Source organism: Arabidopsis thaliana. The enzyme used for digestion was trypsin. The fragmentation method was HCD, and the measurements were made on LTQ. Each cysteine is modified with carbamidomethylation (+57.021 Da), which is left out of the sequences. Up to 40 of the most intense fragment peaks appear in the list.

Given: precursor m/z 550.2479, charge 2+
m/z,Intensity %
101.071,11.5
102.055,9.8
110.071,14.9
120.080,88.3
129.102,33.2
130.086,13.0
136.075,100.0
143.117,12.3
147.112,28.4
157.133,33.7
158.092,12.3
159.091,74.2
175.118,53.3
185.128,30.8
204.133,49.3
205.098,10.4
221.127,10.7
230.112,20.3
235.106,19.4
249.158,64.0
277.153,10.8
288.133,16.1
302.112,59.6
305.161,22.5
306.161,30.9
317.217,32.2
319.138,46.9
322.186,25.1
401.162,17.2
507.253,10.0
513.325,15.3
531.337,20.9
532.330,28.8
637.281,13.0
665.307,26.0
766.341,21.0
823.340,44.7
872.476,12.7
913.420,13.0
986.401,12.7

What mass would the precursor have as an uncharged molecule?
It comes to 1098.481 Da, via (m/z − 1.00728) × 2.

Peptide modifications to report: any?
Nope.

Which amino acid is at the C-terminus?
Lysine, K.

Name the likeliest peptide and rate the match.
LYGCCIEGK, firm, 98%

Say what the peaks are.
147.112 y1; 204.133 y2; 823.340 y7; 986.401 y8; 277.153 b2; 129.102 y1-H2O; 130.086 y1-NH3; 249.158 a2; 102.055 E immonium; 136.075 Y immonium

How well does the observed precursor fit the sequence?
Since the calculated m/z is 550.2492, the error works out to -2.3 ppm.

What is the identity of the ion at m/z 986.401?
The identity of the m/z 986.401 peak is y8: the last 8 residues (YGCCIEGK), charge 1+.

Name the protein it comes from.
Probable LRR receptor-like serine/threonine-protein kinase At1g53430 (At1g53430, C0LGG8), residues 728 to 736; number of other genes with the same peptide: 7.